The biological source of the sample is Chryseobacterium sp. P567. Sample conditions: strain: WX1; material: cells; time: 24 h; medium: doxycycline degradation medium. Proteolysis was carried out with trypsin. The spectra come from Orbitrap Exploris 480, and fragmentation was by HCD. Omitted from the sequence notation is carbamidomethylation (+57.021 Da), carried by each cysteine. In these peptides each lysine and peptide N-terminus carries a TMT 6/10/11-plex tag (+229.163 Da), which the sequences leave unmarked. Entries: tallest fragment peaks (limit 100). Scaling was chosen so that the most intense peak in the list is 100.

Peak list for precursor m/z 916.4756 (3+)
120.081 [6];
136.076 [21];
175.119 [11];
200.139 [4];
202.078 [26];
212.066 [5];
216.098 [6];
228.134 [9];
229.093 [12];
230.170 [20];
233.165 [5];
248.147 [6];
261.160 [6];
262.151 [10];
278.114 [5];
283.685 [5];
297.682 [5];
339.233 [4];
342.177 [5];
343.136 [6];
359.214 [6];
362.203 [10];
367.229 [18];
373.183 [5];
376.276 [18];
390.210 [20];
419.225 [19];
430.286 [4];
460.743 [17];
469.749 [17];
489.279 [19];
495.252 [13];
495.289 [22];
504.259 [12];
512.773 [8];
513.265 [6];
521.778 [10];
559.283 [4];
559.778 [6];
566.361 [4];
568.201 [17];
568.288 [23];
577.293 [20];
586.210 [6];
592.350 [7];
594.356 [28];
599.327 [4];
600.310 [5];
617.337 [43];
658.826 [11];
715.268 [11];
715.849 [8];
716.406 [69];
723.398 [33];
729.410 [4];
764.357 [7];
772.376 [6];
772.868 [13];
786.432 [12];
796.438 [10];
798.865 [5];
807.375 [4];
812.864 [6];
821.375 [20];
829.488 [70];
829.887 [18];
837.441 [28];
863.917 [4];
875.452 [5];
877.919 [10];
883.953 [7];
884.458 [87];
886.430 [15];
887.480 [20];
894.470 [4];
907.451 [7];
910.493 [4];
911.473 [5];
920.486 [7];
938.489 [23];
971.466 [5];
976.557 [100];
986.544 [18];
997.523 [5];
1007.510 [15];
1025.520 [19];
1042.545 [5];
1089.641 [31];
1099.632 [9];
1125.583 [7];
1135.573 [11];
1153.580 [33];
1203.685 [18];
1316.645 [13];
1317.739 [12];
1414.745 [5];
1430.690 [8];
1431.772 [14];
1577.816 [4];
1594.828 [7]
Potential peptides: unidentified